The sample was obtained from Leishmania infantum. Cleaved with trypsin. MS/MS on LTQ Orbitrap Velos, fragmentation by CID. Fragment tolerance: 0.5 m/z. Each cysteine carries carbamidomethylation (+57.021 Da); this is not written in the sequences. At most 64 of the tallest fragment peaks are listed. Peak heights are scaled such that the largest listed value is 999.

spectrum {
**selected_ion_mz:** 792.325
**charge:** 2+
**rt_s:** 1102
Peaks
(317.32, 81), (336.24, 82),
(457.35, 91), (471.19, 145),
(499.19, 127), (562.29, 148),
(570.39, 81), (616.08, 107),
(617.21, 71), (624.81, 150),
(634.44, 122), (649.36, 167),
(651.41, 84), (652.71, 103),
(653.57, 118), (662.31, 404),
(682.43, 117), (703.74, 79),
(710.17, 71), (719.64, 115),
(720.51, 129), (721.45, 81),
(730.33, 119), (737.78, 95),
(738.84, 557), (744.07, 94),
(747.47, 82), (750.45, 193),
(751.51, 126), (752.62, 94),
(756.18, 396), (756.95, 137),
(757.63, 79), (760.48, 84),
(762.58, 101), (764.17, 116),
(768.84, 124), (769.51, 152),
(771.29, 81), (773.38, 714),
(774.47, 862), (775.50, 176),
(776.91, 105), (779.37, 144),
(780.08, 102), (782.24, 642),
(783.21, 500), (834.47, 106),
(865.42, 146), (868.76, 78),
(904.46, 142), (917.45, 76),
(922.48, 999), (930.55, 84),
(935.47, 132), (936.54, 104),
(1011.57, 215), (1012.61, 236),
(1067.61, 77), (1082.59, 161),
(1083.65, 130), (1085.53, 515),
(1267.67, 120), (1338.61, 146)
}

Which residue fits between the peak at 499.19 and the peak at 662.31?
Taking the difference yields 163.12, in agreement with tyrosine (Y), residue mass 163.06.

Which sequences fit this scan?
GYDYYGDTSNMAAR
Confidence: 99%

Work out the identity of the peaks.
317.32 [y_3]; 336.24 [b_3]; 471.19 [a_4]; 499.19 [b_4]; 562.29 [y_5]; 624.81 [y_11++]; 649.36 [y_6]; 662.31 [b_5]; 682.43 [y_12++]; 750.45 [y_7]; 764.17 [y_13++]; 834.47 [b_7]; 865.42 [y_8]; 904.46 [y_9-H2O]; 917.45 [b_8-H2O]; 922.48 [y_9]; 935.47 [b_8]; 1067.61 [y_10-H2O]; 1085.53 [y_10]; 1338.61 [b_12]

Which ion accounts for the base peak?
m/z 922.48, ion y_9, the last 9 residues (GDTSNMAAR), charge 1+.

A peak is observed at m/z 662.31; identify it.
Ion: b_5. m/z: 662.31. Corresponds to the first 5 residues (GYDYY), charge 1+.

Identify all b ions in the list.
b3, b4, b5, b7, b8 and b12.